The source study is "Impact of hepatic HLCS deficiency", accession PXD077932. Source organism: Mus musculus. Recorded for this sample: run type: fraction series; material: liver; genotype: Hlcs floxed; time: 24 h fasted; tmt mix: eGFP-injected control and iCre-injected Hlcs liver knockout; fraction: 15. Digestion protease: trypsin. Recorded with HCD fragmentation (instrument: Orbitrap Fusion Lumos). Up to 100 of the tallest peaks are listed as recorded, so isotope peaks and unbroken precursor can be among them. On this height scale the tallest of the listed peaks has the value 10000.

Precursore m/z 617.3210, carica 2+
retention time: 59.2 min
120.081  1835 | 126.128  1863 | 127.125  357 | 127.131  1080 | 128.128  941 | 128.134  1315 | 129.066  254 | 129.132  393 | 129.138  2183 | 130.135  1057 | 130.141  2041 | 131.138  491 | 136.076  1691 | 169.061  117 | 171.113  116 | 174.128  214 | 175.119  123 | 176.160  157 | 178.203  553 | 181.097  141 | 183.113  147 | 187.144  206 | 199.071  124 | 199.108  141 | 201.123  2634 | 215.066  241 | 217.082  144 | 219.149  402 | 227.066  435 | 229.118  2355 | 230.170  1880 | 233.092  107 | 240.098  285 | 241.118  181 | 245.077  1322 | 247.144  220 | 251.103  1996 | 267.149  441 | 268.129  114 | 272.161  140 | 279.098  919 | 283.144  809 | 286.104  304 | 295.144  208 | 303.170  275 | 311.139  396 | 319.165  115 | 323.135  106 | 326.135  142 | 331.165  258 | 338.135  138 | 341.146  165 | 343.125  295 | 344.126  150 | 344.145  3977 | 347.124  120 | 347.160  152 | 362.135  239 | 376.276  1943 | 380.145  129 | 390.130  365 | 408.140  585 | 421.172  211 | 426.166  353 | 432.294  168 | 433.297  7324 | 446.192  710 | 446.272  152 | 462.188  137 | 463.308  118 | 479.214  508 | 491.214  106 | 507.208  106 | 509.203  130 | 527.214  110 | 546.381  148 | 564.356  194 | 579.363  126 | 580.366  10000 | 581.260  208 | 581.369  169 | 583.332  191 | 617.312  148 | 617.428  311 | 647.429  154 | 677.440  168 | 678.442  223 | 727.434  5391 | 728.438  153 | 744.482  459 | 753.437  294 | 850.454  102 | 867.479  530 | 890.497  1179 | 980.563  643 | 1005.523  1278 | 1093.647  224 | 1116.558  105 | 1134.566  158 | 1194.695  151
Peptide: VEDYFFGK(+229.16) - confident
Calculated mass: 1232.6280 Da; Mass error: -0.5 ppm; Matched intensity: 83%; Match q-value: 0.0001; Order taken from the database: none
Labelled peaks:
120.081,Imm-F
126.128,tag reporter
127.125,tag reporter
127.131,tag reporter
128.128,tag reporter
128.134,tag reporter
129.132,tag reporter
129.138,tag reporter
130.135,tag reporter
130.141,tag reporter
131.138,tag reporter
136.076,Imm-Y
201.123,a2
217.082,int ED-CO
227.066,int ED-H2O
229.118,b2
230.170,whole tag
245.077,int ED
251.103,int DY-CO
267.149,int FF-CO
279.098,int DY
283.144,int YF-CO
295.144,int FF
311.139,int YF
326.135,b3-H2O
344.145,b3
376.276,y1
390.130,int EDY-H2O
408.140,int EDY
426.166,int DYF
433.297,y2
479.214,a4
507.208,b4
580.366,y3
581.369,y3 M+1
727.434,y4
728.438,y4 M+1
890.497,y5
1005.523,y6
1116.558,y7-H2O
1134.566,y7